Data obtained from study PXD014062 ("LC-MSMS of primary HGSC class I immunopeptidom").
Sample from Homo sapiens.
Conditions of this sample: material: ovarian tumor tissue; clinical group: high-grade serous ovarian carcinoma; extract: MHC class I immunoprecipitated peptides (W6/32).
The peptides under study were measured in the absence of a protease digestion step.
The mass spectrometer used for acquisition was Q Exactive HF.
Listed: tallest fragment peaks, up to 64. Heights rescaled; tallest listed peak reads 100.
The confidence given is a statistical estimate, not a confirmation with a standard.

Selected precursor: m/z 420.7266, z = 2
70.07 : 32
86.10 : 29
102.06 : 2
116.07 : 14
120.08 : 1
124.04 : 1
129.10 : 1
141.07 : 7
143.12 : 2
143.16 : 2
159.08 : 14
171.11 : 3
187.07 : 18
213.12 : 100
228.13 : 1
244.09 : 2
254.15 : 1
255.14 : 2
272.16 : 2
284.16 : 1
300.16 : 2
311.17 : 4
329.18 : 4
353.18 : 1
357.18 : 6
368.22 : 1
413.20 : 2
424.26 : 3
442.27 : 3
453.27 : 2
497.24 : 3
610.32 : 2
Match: GEIGIGTPP - 0.85; GEIGLGTPP - 0.10; SAIGLADPP - 0.05
Modifications: none
Chemical formula: C37H61N9O13
Intensity explained: 86%
Backbone bonds with an ion: 5 of 8
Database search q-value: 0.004
Fragment assignments (first sequence): 70.07 immonium P, 86.10 immonium L/I, 102.06 immonium E, 116.07 y1, 143.12 int. IG-CO, 159.08 a2, 171.11 int. IG, 187.07 b2, 213.12 y2, 228.13 int. GIG, 272.16 a3, 300.16 b3, 329.18 a4, 353.18 y4-H2O, 357.18 b4, 610.32 b7-H2O